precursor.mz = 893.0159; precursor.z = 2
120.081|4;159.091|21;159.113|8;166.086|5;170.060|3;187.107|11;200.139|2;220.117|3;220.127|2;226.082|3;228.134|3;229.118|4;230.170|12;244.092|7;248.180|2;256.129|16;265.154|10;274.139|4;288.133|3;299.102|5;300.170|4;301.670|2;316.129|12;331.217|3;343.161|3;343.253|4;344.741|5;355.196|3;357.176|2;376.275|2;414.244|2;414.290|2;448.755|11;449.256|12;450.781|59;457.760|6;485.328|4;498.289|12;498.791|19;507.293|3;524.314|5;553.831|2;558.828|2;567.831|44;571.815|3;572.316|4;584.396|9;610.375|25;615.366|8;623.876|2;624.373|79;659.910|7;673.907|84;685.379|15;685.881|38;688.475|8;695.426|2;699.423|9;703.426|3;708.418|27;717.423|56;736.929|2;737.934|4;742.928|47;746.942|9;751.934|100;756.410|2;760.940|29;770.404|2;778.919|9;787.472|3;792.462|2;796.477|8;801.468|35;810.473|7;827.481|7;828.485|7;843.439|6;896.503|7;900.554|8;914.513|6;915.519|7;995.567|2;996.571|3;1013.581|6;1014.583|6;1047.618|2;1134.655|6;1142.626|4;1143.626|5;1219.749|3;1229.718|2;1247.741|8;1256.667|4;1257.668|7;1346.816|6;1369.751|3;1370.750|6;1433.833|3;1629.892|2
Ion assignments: 166.086 -> y1 +F, 265.154 -> y2 +V, 331.217 -> b1 +(tmt)-T, 688.475 -> b2 +K(tmt), 900.554 -> b4 +PD, 1047.618 -> b5 +F, 1134.655 -> b6 +S, 567.831 -> b6++, 1247.741 -> b7 +I, 624.373 -> b7++, 1346.816 -> b8 +V, 673.907 -> b8++, 1433.833 -> b9 +S, 717.423 -> b9++, 760.940 -> b10++ +S, 810.473 -> b11++ +V, 558.828 -> b6-H2O++, 1229.718 -> b7-H2O, 615.366 -> b7-H2O++, 708.418 -> b9-H2O++, 751.934 -> b10-H2O++, 801.468 -> b11-H2O++, 1219.749 -> a7, 159.113 -> internal VS-CO, 187.107 -> internal VS, 256.129 -> internal VSS-H2O, 274.139 -> internal VSS, 120.081 -> imm F, 230.170 -> whole tag
Proposed sequence: (tmt)-TK(tmt)PDFSIVSSVF, probability 99%
Modifications: a TMT 6/10/11-plex tag on the N-terminus and a TMT 6/10/11-plex tag on K2
Chemical formula: C78[13C]8H135N15[15N]2O23
Theoretical neutral mass: 1784.0126 Da
Mass error: +2.6 ppm
Cleavage: one end was not made by the enzyme
Order not fixed by the main ion series: P3-D4

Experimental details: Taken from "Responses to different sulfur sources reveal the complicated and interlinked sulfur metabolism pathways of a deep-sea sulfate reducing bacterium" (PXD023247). The material is from Oceanidesulfovibrio marinus. Experimental condition: run type: fraction series; strain: CS1; material: cells. The digest was prepared with trypsin. Fragment spectra were generated by HCD and measured on Q Exactive Plus.